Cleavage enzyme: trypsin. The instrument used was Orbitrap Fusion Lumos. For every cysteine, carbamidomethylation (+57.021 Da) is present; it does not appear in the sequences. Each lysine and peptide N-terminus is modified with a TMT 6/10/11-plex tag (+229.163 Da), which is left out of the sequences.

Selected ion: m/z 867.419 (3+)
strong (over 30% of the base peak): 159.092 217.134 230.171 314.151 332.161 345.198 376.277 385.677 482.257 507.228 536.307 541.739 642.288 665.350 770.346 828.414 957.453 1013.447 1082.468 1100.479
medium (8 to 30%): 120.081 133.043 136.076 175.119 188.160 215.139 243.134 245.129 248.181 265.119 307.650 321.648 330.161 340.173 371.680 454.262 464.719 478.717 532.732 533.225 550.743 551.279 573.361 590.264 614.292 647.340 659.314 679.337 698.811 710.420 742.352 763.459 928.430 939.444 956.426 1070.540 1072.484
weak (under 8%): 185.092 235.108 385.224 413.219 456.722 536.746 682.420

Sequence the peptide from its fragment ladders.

For the precursor at m/z 867.419 in charge state 3+, the neutral mass is 2599.235 Da.

We read the y series from the C-terminus, starting from water plus a proton (19.018):
y1 376.277: +357.259 = K(+229.16)
y2 536.307: +160.030 = C(+57.02)
y3 665.350: +129.043 = E
y4 828.414: +163.064 = Y
y5 957.453: +129.039 = E
y6 1070.540: +113.087 = L/I
From the last y ion to the whole peptide (MH+): 1529.70 = an unassigned stretch

The b-ion series, read from the N-terminus, with a start of 1.007 (one proton):
b1 345.198: +344.191 = D with the terminal +229.16
b2 482.257: +137.059 = H
b3 642.288: +160.031 = C(+57.02)
b4 770.346: +128.058 = Q
b5 956.426: +186.080 = W
b6 1013.447: +57.021 = G
b7 1100.479: +87.032 = S

Across the two ladders, b 1100.479 to the complement of y 1070.540: 430.23 = an unassigned stretch

Sequence with mass gaps: DHCQWGS[430.23]LEYECK. Leu and Ile weigh the same, so both are written L.

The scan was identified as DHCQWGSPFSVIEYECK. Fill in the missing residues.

430.23: PFSV, 430.222 by calculation
Peptide mass: 2599.224 Da (calculated).

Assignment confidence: 0.99
Ions assigned:
120.081  imm(F)
133.043  imm(C(cam))
136.076  imm(Y)
159.092  imm(W)
185.092  internal SP
215.139  internal IE-CO
217.134  internal PF-CO
230.171  whole tag
235.108  internal FS
243.134  internal IE
245.129  internal PF
314.151  internal SPF-H2O
321.648  b3++
332.161  internal SPF
345.198  b1
376.277  y1
385.677  b4++
454.262  a2
478.717  b5++
482.257  b2
507.228  b6++
536.307  y2
541.739  b7-H2O++
550.743  b7++
590.264  b8-H2O++
614.292  a3
642.288  b3
647.340  y3-H2O
665.350  y3
742.352  a4
770.346  b4
828.414  y4
928.430  a5
939.444  y5-H2O
956.426  b5
957.453  y5
1013.447  b6
1070.540  y6
1072.484  a7
1082.468  b7-H2O
1100.479  b7